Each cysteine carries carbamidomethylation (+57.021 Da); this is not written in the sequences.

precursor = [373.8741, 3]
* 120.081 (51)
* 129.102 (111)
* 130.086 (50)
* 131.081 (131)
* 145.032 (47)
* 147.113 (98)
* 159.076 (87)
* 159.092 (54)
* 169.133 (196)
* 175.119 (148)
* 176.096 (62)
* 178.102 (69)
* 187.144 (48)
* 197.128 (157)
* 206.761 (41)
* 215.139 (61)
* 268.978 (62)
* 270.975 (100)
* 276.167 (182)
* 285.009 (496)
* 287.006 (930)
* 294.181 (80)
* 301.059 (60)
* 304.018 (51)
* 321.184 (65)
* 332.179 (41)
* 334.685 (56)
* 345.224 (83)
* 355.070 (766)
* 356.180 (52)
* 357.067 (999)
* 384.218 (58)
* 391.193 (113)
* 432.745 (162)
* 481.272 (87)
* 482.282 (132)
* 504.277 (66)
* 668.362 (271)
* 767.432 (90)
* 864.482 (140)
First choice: ASPPVWHAVR [99%]
Calculated monoisotopic mass: 1118.5985 Da | Precursor error: +1.7 ppm | Matched intensity: 25% | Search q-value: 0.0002 | From protein: EZH inhibitory protein (EZHIP, Q86X51) | Measured neutral mass: 1118.600 Da | Order not shown by the fragments: A1-S2, A8-V9
Assigned peaks:
131.081: a2
159.076: b2
159.092: imm W
175.119: y1
294.181: int(PPV)
321.184: y8³⁺
334.685: y5²⁺
345.224: y3
384.218: y6²⁺
432.745: y7²⁺
481.272: y8²⁺
482.282: y4
668.362: y5
767.432: y6
864.482: y7

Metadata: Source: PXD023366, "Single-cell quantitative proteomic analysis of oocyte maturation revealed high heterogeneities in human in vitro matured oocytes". The origin of the sample is Homo sapiens. Conditions of this sample: material: oocyte (single cell); time: metaphase II; treatment: in vitro maturation. Digestion of the proteins employed trypsin. Spectra from Q Exactive HF, fragmentation method HCD.